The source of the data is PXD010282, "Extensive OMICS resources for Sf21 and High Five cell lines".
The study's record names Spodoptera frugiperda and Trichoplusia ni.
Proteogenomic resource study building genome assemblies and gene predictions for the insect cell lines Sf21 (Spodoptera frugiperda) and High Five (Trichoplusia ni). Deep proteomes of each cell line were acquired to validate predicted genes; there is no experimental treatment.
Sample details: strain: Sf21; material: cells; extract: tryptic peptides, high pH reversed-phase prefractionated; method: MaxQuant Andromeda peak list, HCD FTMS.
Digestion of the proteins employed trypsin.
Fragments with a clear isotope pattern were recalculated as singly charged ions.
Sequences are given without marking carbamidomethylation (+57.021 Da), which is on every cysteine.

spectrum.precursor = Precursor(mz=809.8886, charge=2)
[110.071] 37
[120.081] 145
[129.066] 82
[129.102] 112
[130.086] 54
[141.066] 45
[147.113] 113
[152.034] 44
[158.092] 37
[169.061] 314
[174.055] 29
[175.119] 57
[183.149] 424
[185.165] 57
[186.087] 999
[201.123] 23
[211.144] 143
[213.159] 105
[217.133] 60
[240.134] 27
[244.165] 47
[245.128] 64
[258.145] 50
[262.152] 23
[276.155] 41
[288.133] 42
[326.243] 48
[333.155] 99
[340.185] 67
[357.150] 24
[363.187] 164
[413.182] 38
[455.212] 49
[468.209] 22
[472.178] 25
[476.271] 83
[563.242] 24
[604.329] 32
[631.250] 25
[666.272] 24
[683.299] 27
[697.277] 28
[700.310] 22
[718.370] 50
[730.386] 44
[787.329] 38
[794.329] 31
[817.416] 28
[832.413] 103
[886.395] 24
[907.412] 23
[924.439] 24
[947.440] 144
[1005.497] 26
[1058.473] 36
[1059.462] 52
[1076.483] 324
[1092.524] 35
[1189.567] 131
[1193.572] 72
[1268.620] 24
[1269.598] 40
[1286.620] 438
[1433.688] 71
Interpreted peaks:
147.113 → y1 +K
276.155 → y2 +E
363.187 → y3 +S
476.271 → y4 +L
604.329 → y5 +Q
718.370 → y6 +N
832.413 → y7 +N
947.440 → y8 +D
1076.483 → y9 +E
1189.567 → y10 +I
1286.620 → y11 +P
1433.688 → y12 +F
186.087 → b2 +GQ
333.155 → b3 +F
129.102 → y1-H2O
130.086 → y1-NH3
258.145 → y2-H2O
1058.473 → y9-H2O
1059.462 → y9-NH3
1268.620 → y11-H2O
1269.598 → y11-NH3
169.061 → b2-NH3
413.182 → b4-NH3
158.092 → a2
183.149 → int. PI-CO
201.123 → int. LS
211.144 → int. PI
217.133 → int. FP-CO
245.128 → int. FP
340.185 → int. PIE
357.150 → int. NNQ
455.212 → int. PIED
472.178 → int. DNNQ
683.299 → int. PIEDNN
120.081 → imm. F
Top candidate: GQFPIEDNNQLSEK
Match confidence: confident, 99%
Share of listed intensity explained: 80%
Bond coverage: 12 of 13
Order taken from the database: G1-Q2